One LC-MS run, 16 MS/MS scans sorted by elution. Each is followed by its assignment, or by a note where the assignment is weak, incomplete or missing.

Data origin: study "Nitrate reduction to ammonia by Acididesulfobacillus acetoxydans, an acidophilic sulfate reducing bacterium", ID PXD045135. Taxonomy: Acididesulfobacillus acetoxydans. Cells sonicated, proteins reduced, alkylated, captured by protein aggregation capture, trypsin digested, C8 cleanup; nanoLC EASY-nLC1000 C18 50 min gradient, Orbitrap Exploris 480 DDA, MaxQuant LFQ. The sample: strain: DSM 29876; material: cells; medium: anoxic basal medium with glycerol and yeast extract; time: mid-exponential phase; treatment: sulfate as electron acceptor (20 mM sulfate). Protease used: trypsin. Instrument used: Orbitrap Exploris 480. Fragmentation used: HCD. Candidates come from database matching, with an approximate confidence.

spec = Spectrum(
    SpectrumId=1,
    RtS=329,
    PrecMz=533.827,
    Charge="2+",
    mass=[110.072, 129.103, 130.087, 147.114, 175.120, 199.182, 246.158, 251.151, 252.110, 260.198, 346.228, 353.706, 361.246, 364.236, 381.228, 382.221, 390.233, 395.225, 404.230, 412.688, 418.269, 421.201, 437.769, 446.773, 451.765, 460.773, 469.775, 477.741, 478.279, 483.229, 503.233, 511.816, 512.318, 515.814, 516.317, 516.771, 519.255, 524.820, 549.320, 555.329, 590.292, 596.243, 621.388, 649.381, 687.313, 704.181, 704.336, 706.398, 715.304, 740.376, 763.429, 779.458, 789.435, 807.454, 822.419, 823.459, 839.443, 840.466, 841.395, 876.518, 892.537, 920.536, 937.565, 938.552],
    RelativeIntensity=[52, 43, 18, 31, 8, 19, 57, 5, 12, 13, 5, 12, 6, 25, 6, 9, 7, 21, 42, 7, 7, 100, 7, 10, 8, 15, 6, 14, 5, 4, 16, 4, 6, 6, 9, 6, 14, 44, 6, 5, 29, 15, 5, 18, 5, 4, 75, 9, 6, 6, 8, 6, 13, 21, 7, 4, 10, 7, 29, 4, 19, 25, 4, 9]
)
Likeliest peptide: LIREHGTLK
Match probability: 0.99
Cleavages seen: 6 of 8; Source protein: Carbamoyl phosphate synthase small chain (carA, A0A8S0W703); Location: 119-127; Order not fixed by the main ion series: R3-E4
Peaks accounted for: 147.114 is y1+, 260.198 is y2+, 361.246 is y3+, 418.269 is y4+, 555.329 is y5+, 840.466 is y7+, 512.318 is b4+, 649.381 is b5+, 706.398 is b6+, 353.706 is b6++, 807.454 is b7+, 404.230 is b7++, 920.536 is b8+, 460.773 is b8++, 129.103 is y1-H2O+, 130.087 is y1-NH3+, 789.435 is b7-H2O+, 395.225 is b7-H2O++, 451.765 is b8-H2O++, 199.182 is a2+, 621.388 is a5+, 779.458 is a7+, 892.537 is a8+, 524.820 is prec-H2O++, 110.072 is immonium H
Further peaks fit a co-eluting peptide: LLHNAASDAR (2+), giving 175.120 is y1+, 246.158 is y2+, 364.236 is b3+, 478.279 is b4+, 519.255 is y5+, 549.320 is b5+, 590.292 is y6+, 704.336 is y7+, 822.419 is b8+, 841.395 is y8+

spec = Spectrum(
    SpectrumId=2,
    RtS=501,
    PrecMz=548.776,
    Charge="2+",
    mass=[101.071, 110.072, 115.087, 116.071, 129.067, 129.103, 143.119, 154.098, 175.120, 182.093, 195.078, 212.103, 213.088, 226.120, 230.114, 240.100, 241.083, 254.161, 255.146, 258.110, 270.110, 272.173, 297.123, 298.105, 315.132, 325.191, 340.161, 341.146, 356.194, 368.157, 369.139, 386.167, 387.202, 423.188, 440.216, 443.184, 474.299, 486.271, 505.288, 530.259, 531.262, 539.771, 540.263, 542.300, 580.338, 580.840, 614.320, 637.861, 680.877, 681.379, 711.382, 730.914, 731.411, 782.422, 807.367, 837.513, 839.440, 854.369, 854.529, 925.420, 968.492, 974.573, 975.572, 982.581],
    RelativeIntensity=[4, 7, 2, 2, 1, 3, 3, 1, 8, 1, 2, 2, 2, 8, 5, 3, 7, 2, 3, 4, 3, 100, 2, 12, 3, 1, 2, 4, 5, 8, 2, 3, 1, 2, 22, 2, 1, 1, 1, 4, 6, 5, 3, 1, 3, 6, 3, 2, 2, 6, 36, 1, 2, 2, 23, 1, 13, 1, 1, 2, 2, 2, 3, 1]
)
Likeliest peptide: QEGAPQVDPR
Match probability: 0.99
Cleavages seen: 8 of 9; Source protein: GMP synthase [glutamine-hydrolyzing] (guaA, A0A8S0VWK5); Location: 64-73; Order not fixed by the main ion series: P5-Q6
Peaks accounted for: 175.120 is y1+, 272.173 is y2+, 387.202 is y3+, 486.271 is y4+, 711.382 is y6+, 356.194 is y6++, 782.422 is y7+, 839.440 is y8+, 968.492 is y9+, 258.110 is b2+, 315.132 is b3+, 386.167 is b4+, 254.161 is y2-H2O+, 255.146 is y2-NH3+, 240.100 is b2-H2O+, 241.083 is b2-NH3+, 297.123 is b3-H2O+, 298.105 is b3-NH3+, 368.157 is b4-H2O+, 369.139 is b4-NH3+, 807.367 is b8-H2O+, 101.071 is a1+, 230.114 is a2+, 539.771 is prec-H2O++, 540.263 is prec-NH3++, 129.067 is int GA, 213.088 is int DP, 226.120 is int PQ, 325.191 is int PQV, 440.216 is int PQVD

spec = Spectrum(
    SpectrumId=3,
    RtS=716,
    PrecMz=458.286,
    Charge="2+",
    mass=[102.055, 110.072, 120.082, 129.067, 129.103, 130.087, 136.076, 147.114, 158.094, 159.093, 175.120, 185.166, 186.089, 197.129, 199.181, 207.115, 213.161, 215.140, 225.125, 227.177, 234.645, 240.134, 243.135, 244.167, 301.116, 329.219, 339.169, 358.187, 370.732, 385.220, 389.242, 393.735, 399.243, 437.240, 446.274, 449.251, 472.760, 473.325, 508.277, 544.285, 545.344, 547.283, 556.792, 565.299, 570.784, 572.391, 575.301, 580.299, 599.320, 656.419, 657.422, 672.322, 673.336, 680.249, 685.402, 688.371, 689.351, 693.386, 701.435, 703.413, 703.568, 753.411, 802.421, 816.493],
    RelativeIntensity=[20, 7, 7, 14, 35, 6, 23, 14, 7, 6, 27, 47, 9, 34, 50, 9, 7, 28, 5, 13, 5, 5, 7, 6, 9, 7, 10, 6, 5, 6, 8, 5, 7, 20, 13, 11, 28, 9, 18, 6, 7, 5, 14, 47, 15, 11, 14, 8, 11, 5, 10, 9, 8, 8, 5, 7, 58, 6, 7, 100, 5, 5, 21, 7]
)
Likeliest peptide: VIGTVVATR
Match probability: 0.99
Cleavages seen: 5 of 8; Source protein: Ethanolamine utilisation protein EutN/carboxysome (DEACI_1968, A0A8S0WFS0); Location: 6-14; Order not fixed by the main ion series: G3-T4, V6-T8
Peaks accounted for: 175.120 is y1+, 446.274 is y4+, 545.344 is y5+, 703.413 is y7+, 816.493 is y8+, 213.161 is b2+, 158.094 is y1-NH3+, 685.402 is y7-H2O+, 185.166 is a2+

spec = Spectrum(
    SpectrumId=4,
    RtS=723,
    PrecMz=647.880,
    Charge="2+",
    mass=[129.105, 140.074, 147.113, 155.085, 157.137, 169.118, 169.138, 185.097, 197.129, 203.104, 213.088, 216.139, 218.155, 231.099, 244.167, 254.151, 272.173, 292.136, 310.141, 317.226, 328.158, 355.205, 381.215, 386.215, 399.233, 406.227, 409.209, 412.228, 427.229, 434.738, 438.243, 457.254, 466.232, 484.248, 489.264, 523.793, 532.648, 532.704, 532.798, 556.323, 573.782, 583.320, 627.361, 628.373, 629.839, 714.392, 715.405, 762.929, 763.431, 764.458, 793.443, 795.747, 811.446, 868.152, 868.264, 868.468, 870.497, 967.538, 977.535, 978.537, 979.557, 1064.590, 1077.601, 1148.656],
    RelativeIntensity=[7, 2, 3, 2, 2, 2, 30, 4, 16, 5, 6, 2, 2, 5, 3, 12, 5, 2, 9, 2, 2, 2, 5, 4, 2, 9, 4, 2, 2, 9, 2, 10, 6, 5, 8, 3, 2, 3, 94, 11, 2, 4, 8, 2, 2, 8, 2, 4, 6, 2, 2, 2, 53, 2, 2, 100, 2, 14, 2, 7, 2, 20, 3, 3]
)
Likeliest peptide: TGRPGPVVVDVAK
Match probability: 0.90
Cleavages seen: 4 of 12; Source protein: Acetolactate synthase (DEACI_2360, A0A8S0VX83); Location: 149-161; Order not fixed by the main ion series: T1-P4, G5-D10
Peaks accounted for: 147.113 is y1+, 412.228 is b4+, 978.537 is b10+, 1077.601 is b11+, 1148.656 is b12+
Further peaks fit a co-eluting peptide: ETPVGPSAVANPR (2+), giving 231.099 is b2+, 272.173 is y2+, 386.215 is y3+, 457.254 is y4+, 556.323 is y5+, 627.361 is y6+, 714.392 is y7+, 811.446 is y8+, 868.468 is y9+, 967.538 is y10+, 1064.590 is y11+

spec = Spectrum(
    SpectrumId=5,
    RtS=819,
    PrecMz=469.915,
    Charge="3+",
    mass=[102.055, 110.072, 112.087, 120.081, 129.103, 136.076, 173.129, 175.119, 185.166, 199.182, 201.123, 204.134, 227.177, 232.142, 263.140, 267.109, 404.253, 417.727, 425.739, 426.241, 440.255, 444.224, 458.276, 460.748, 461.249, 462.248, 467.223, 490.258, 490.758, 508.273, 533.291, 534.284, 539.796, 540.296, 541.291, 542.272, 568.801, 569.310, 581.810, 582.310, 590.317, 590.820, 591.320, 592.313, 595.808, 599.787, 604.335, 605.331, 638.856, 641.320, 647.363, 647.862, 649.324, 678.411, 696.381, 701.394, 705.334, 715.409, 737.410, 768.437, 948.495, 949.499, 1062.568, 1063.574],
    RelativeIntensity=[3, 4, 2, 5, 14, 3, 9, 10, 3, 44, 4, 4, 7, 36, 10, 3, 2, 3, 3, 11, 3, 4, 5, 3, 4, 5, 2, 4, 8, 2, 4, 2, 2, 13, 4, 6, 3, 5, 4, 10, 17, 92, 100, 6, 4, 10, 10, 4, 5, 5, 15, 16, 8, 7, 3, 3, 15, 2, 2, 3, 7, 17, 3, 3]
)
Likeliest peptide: RFTGENVAETVGK
Match probability: 0.90
Cleavages seen: 6 of 12; Source protein: Flagellar biosynthesis protein FlhF (DEACI_0254, A0A8S0WHW0); Location: 5-17; Order not fixed by the main ion series: R1-G4, E5-N6, T10-V11, G12-K13
Peaks accounted for: 204.134 is y2+, 404.253 is y4+, 533.291 is y5+, 604.335 is y6+, 462.248 is b4+, 705.334 is b6+, 129.103 is y1-H2O+, 102.055 is immonium E, 112.087 is immonium R-NH3, 120.081 is immonium F

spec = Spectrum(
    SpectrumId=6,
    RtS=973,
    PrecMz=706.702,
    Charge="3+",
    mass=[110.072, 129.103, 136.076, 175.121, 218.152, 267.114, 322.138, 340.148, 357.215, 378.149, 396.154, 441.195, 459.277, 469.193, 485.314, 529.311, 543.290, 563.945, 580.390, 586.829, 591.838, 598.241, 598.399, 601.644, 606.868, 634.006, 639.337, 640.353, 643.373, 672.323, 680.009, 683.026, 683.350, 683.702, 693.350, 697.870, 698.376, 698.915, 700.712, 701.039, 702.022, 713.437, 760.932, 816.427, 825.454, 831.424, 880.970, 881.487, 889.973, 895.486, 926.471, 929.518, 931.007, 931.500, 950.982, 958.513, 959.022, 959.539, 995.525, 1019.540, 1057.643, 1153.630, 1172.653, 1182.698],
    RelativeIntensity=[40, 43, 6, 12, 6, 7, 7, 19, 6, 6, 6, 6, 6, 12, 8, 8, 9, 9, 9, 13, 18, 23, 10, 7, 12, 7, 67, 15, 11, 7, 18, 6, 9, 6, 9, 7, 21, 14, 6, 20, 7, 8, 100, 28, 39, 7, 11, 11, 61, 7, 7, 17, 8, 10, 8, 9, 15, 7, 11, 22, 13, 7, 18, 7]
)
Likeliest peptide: AMHEEPQIPNFGKPGRGPR
Match probability: 0.90
Cleavages seen: 7 of 18; Source protein: Methionine aminopeptidase (map, A0A8S0VVW3); Location: 173-191; Order not fixed by the main ion series: P6-I8, P9-P18
Peaks accounted for: 175.121 is y1+, 591.838 is y11++, 760.932 is y14++, 825.454 is y15++, 889.973 is y16++, 958.513 is y17++, 683.026 is y18+++, 340.148 is b3+, 469.193 is b4+, 598.241 is b5+, 880.970 is y16-H2O++, 322.138 is b3-H2O+, 441.195 is a4+, 700.712 is prec-H2O+++, 701.039 is prec-NH3+++, 396.154 is int HEE, 110.072 is immonium H, 959.022 is y17++ isotope
Further peaks fit a co-eluting peptide: KLDKIDELGGAVR (2+), giving 357.215 is b3+, 485.314 is b4+, 598.399 is b5+, 816.427 is y8+, 929.518 is y9+

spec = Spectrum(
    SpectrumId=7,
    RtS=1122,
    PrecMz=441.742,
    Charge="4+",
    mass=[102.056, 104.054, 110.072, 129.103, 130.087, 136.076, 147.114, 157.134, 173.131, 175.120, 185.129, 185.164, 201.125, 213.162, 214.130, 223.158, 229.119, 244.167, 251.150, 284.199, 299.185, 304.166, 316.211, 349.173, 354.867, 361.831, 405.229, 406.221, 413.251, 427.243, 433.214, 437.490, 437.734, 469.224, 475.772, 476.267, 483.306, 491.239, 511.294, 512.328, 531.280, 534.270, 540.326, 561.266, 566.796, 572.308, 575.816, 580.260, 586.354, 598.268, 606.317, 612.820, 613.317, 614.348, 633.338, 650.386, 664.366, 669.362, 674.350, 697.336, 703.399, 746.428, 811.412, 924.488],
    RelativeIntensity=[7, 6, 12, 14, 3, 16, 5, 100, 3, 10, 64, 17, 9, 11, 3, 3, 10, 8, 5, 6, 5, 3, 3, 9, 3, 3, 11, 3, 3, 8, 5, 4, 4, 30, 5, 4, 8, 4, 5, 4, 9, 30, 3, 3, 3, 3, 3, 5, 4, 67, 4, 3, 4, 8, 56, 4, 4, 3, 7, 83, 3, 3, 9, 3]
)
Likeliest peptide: RAAQLYHLHLQEER
Match probability: 0.90
Cleavages seen: 11 of 13; Source protein: Prephenate dehydratase (pheA, A0A8S0Y2P9); Location: 157-170; Order not fixed by the main ion series: R1-A3
Peaks accounted for: 175.120 is y1+, 304.166 is y2+, 433.214 is y3+, 561.266 is y4+, 674.350 is y5+, 811.412 is y6+, 924.488 is y7+, 531.280 is y8++, 612.820 is y9++, 669.362 is y10++, 299.185 is b3+, 427.243 is b4+, 214.130 is b4++, 540.326 is b5+, 703.399 is b6+, 437.490 is prec-NH3++++, 102.056 is immonium E, 110.072 is immonium H, 136.076 is immonium Y

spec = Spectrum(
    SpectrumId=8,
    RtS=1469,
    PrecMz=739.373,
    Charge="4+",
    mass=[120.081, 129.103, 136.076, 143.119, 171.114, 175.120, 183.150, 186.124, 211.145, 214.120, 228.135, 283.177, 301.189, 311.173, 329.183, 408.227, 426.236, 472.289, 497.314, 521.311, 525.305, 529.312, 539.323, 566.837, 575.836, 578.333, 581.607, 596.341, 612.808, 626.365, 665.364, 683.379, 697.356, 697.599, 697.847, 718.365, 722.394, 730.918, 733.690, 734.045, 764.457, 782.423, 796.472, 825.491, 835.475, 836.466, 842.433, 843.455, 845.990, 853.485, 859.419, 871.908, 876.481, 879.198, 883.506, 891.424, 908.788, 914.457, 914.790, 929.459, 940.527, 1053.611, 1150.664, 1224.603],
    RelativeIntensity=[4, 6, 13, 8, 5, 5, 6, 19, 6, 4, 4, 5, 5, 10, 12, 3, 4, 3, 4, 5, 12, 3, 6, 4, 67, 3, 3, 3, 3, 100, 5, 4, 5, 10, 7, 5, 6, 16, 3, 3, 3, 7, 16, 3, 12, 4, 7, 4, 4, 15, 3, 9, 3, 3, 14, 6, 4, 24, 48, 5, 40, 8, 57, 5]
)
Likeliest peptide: NVPSDRFMVETDSPYLTPEPYRGKR
Match probability: 0.60
Peaks accounted for: 175.120 is y1+, 782.423 is y13++, 914.457 is y23+++, 214.120 is b2+, 311.173 is b3+, 186.124 is a2+, 283.177 is a3+, 120.081 is immonium F, 136.076 is immonium Y, 914.790 is y23+++ isotope
Further peaks fit a co-eluting peptide: IGGTPLGSGIPGPVTR (2+), giving 171.114 is b2+, 228.135 is b3+, 329.183 is b4+, 426.236 is b5+, 472.289 is y4+, 529.312 is y5+, 539.323 is b6+, 596.341 is b7+, 626.365 is y6+, 683.379 is b8+, 796.472 is y8+, 853.485 is b10+, 883.506 is y9+, 940.527 is y10+, 1053.611 is y11+, 1150.664 is y12+

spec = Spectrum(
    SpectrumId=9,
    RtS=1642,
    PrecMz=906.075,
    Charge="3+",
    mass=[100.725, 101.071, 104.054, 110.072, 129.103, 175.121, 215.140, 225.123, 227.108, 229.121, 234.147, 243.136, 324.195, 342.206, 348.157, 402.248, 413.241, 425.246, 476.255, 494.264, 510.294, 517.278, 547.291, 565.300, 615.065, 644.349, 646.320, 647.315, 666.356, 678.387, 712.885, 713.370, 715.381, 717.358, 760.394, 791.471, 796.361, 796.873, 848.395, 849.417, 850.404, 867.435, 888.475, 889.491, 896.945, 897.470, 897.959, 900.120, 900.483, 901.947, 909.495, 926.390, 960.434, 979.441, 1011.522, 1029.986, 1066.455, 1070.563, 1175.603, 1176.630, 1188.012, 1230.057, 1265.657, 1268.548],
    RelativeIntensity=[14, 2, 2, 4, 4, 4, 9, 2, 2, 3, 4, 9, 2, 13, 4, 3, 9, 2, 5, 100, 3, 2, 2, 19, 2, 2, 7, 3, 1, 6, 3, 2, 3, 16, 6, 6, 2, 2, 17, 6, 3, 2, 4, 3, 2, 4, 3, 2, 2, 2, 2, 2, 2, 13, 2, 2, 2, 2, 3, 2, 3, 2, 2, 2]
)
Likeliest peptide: ELVTWTHPANDEDTQMMAEDNLR
Match probability: 0.90
Cleavages seen: 10 of 22; Source protein: CoB--CoM heterodisulfide reductase 1 iron-sulfur subunit A (DEACI_0457, A0A8S0W1S7); Location: 93-115; Order not fixed by the main ion series: E1-L2, T4-H7, P8-Q15, N21-L22
Peaks accounted for: 175.121 is y1+, 402.248 is y3+, 517.278 is y4+, 646.320 is y5+, 717.358 is y6+, 848.395 is y7+, 979.441 is y8+, 1188.012 is y20++, 243.136 is b2+, 342.206 is b3+, 867.435 is b7+, 225.123 is b2-H2O+, 324.195 is b3-H2O+, 425.246 is b4-H2O+, 796.361 is b14-H2O++, 926.390 is b16-NH3++, 215.140 is a2+, 101.071 is immonium Q, 104.054 is immonium M, 110.072 is immonium H

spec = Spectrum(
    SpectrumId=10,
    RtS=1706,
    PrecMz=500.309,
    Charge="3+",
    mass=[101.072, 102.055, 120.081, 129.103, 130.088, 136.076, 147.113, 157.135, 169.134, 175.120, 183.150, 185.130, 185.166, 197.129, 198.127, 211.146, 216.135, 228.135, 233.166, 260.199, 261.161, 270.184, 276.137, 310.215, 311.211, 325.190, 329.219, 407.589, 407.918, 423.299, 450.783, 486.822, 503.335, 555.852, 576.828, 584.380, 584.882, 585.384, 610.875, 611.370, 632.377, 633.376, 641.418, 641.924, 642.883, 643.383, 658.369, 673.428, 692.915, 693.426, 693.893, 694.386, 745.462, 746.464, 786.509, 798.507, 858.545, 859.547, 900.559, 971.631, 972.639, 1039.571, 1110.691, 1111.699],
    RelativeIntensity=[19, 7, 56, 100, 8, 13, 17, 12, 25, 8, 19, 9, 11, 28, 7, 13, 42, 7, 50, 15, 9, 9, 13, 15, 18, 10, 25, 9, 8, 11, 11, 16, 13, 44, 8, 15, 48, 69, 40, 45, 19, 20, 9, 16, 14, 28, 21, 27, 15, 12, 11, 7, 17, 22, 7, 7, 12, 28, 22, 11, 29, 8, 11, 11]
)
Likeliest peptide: LFQPINIGKVEIK
Match probability: 0.99
Cleavages seen: 8 of 12; Source protein: NADH oxidase (DEACI_0915, A0A8S0VW01); Location: 4-16; Order not fixed by the main ion series: P4-I5, G8-E11
Peaks accounted for: 147.113 is y1+, 260.199 is y2+, 673.428 is y6+, 786.509 is y7+, 900.559 is y8+, 450.783 is y8++, 1110.691 is y10+, 555.852 is y10++, 693.426 is y12++, 261.161 is b2+, 129.103 is y1-H2O+, 130.088 is y1-NH3+, 610.875 is y11-H2O++, 611.370 is y11-NH3++, 233.166 is a2+, 325.190 is int PIN, 101.072 is immonium Q, 102.055 is immonium E, 120.081 is immonium F, 1111.699 is y10+ isotope
Further peaks fit a co-eluting peptide: SKIPVLLIEKLSR (3+), giving 175.120 is y1+, 216.135 is b2+, 329.219 is b3+, 503.335 is y4+, 632.377 is y5+, 745.462 is y6+, 858.545 is y7+, 971.631 is y8+

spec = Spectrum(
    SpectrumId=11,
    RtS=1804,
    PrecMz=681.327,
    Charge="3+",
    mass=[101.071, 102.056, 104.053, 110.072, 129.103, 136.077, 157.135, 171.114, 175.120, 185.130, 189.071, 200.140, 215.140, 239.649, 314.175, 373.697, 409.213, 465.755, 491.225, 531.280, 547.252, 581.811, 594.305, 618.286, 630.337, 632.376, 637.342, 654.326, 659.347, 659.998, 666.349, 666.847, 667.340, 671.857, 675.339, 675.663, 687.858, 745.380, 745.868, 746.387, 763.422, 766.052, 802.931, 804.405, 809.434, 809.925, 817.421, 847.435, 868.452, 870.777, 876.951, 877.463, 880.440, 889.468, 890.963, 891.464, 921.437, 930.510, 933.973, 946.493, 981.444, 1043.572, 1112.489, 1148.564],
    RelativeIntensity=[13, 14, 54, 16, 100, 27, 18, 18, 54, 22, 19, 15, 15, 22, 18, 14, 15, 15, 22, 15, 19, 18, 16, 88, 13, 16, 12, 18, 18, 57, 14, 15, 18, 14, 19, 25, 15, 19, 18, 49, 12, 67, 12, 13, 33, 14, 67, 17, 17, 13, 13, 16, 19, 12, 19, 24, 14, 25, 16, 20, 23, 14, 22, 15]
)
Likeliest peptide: M(+15.99)NYKDIAEMLAKAENER
Match probability: 0.90
Cleavages seen: 11 of 16; Source protein: 2-hydroxyhexa-2,4-dienoate hydratase (DEACI_1573, A0A8S0X4M9); Location: 1-17; Order not fixed by the main ion series: M1-N2, I6-E8, E14-E16
Peaks accounted for: 175.120 is y1+, 547.252 is y4+, 618.286 is y5+, 746.387 is y6+, 373.697 is y6++, 817.421 is y7+, 409.213 is y7++, 930.510 is y8+, 465.755 is y8++, 531.280 is y9++, 687.858 is y12++, 745.380 is y13++, 809.434 is y14++, 890.963 is y15++, 594.305 is y15+++, 981.444 is b8+, 491.225 is b8++, 1112.489 is b9+, 659.998 is prec-CH4SO+++, 675.339 is prec-H2O+++, 675.663 is prec-NH3+++, 314.175 is int IAE, 102.056 is immonium E, 104.053 is immonium M, 136.077 is immonium Y, 891.464 is y15++ isotope

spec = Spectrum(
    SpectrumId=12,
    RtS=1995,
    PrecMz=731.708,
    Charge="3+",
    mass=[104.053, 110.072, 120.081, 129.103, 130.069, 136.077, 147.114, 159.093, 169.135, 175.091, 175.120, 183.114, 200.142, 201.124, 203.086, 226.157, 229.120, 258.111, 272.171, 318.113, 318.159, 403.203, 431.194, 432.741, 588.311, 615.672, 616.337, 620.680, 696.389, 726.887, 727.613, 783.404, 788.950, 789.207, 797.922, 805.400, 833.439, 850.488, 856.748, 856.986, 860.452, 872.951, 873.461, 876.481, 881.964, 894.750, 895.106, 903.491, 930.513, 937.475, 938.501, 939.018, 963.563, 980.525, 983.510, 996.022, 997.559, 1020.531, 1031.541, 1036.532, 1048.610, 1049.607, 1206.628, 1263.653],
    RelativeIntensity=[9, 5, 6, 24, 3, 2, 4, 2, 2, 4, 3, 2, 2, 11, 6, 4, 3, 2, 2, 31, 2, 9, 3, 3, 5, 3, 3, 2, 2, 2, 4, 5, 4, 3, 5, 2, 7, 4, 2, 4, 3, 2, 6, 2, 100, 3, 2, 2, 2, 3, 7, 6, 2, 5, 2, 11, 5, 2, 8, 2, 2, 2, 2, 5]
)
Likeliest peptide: MADIPAGALIREGDSLYASSR
Match probability: 0.90
Cleavages seen: 8 of 20; Source protein: Flagella basal body rod protein (DEACI_0244, A0A8S0WHV4); Location: 164-184; Order not fixed by the main ion series: G7-D14, S15-S20
Peaks accounted for: 175.120 is y1+, 783.404 is y7+, 797.922 is y15++, 833.439 is y16++, 881.964 is y17++, 938.501 is y18++, 996.022 is y19++, 1031.541 is y20++, 203.086 is b2+, 318.113 is b3+, 431.194 is b4+, 403.203 is y4-NH3+, 872.951 is y17-H2O++, 873.461 is y17-NH3++, 175.091 is a2+, 183.114 is int SL-H2O, 201.124 is int SL, 229.120 is int DI, 104.053 is immonium M, 136.077 is immonium Y

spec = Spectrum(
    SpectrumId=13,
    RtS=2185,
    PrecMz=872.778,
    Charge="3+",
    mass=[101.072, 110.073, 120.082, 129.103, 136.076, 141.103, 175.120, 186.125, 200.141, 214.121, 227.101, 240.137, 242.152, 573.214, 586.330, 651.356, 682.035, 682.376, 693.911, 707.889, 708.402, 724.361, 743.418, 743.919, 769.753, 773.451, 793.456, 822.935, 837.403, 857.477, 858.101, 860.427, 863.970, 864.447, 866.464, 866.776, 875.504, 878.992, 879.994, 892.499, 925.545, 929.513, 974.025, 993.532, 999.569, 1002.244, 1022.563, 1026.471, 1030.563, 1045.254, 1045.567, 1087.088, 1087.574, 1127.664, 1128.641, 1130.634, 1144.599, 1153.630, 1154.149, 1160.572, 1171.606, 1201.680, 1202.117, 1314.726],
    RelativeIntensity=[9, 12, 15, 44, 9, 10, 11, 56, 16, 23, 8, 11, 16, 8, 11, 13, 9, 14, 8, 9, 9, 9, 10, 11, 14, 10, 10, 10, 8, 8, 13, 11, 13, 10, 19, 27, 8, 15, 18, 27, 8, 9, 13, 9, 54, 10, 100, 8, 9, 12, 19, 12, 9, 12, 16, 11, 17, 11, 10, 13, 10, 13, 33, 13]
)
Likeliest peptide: NVDDEPYGGGAGMLLKPEPLFAAVR
Match probability: 0.90
Cleavages seen: 9 of 24; Source protein: tRNA (guanine-N(1)-)-methyltransferase (trmD, A0A8S0X0Q5); Location: 47-71; Order not fixed by the main ion series: N1-V2, G8-L15, P17-V24
Peaks accounted for: 175.120 is y1+, 999.569 is y9+, 1127.664 is y10+, 892.499 is y18++, 974.025 is y19++, 1022.563 is y20++, 1087.088 is y21++, 1144.599 is y22++, 1202.117 is y23++, 214.121 is b2+, 573.214 is b5+, 186.125 is a2+, 866.776 is prec-H2O+++, 242.152 is int AAV, 120.082 is immonium F, 136.076 is immonium Y

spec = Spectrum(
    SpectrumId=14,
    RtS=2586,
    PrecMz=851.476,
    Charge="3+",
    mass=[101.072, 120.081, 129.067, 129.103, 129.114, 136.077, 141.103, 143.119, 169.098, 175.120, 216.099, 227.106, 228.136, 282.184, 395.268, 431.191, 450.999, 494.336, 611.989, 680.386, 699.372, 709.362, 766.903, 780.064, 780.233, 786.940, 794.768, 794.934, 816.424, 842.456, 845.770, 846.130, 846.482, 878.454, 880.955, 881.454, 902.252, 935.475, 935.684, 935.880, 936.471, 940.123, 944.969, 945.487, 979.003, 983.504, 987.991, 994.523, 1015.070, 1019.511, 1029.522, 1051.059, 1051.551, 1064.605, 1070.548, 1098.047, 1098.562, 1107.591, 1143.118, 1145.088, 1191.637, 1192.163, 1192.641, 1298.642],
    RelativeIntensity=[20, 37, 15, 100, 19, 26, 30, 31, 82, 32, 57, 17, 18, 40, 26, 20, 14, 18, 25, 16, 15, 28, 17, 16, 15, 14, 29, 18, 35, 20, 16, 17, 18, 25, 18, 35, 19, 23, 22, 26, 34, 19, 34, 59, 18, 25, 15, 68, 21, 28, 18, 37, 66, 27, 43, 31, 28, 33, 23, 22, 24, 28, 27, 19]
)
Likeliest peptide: GIPALIVQEVFDSAGRGQPEIVEK
Match probability: 0.90
Cleavages seen: 10 of 23; Source protein: Threonine synthase (DEACI_0848, A0A8S0XAP4); Location: 141-164; Order not fixed by the main ion series: G1-I2, F11-G17, Q18-K24
Peaks accounted for: 842.456 is y7+, 766.903 is y14++, 816.424 is y15++, 880.955 is y16++, 944.969 is y17++, 994.523 is y18++, 1051.059 is y19++, 1107.591 is y20++, 1143.118 is y21++, 1191.637 is y22++, 794.768 is y22+++, 129.103 is y1-H2O+, 936.471 is y17-NH3++, 143.119 is a2+, 216.099 is int SAG, 282.184 is int IPA, 395.268 is int IPAL, 494.336 is int PALIV, 101.072 is immonium Q, 120.081 is immonium F, 129.114 is immonium R, 881.454 is y16++ isotope

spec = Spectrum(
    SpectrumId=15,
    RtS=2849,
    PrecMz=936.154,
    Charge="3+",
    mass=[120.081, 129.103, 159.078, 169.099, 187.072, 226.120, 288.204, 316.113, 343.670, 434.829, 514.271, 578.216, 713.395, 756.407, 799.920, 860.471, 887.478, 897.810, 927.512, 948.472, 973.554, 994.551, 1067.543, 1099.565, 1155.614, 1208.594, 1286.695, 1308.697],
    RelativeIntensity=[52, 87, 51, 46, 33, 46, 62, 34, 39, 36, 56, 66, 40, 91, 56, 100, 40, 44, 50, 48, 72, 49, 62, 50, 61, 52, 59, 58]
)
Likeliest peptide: DAEDFLKFLESPQGQQIFAKYGFK
Match probability: 0.90
Cleavages seen: 10 of 23; Source protein: Molybdate-binding periplasmic protein (DEACI_0084, A0A8S0WDQ9); Location: 254-277; Order not fixed by the main ion series: D1-A2, D4-F5, L6-E10, P12-Q13, G14-Q16, A19-K20, Y21-K24
Peaks accounted for: 514.271 is y4+, 713.395 is y6+, 860.471 is y7+, 973.554 is y8+, 1286.695 is y11+, 756.407 is y13++, 799.920 is y14++, 187.072 is b2+, 316.113 is b3+, 578.216 is b5+, 1208.594 is b10+, 129.103 is y1-H2O+, 159.078 is a2+, 226.120 is int PQ, 120.081 is immonium F

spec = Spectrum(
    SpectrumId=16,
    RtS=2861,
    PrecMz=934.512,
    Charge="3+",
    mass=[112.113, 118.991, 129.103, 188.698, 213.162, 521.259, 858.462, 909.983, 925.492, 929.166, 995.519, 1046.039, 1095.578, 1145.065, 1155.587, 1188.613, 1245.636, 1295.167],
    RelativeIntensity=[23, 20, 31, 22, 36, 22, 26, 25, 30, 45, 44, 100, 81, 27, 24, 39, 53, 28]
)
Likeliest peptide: VLVNWVTGDFLRLLNANQQSAAESR
Match probability: 0.90
Cleavages seen: 6 of 24; Source protein: Aspartyl/glutamyl-tRNA(Asn/Gln) amidotransferase subunit B (gatB, A0A8S0WQ50); Location: 348-372; Order not fixed by the main ion series: V1-L2, G8-R25
Peaks accounted for: 995.519 is y18++, 1046.039 is y19++, 1095.578 is y20++, 1188.613 is y21++, 1245.636 is y22++, 1295.167 is y23++, 213.162 is b2+